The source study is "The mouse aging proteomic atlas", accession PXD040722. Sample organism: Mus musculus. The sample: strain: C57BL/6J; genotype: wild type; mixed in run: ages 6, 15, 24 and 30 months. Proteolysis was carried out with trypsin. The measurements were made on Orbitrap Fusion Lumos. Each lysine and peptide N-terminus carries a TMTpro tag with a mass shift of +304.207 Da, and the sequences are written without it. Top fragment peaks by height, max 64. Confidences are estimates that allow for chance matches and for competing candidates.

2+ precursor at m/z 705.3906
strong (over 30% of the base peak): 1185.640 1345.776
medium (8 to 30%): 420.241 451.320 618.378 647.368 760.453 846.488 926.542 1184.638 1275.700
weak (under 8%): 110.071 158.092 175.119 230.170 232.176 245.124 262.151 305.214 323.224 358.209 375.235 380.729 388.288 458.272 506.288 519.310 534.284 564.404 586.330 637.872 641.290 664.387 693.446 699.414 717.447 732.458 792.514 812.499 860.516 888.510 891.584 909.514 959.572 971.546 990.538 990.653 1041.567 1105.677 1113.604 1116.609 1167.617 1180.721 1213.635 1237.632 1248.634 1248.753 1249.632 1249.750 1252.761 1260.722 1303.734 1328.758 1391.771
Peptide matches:
1. DNLIQM[Oxidation]LSR (0.99)
Formula: C53[13C]7H105N15[15N]2O19S; Mass error: -0.2 ppm; Explained intensity: 26%; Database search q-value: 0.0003; Protein: NLR family member X1 (Nlrx1, Q3TL44); Location: 348-356; Taxon: Mus musculus; Observed mass: 1408.767 Da; Stretches of unproven order: none
Marked peaks: y1 (175.119), y2 (262.151), y3 (375.235), y8 (990.538), b1 (420.241), b2 (534.284), b3 (647.368), b4 (760.453), b5 (888.510), y1-17 (158.092), y2-17 (245.124), y3-17 (358.209), y4-64 (458.272), y5-64 (586.330), y6-64 (699.414), y7-64 (812.499), y8-64 (926.542), b6-64 (971.546), a2 (506.288), a4 (732.458), a5 (860.516), cleaved tag (305.214)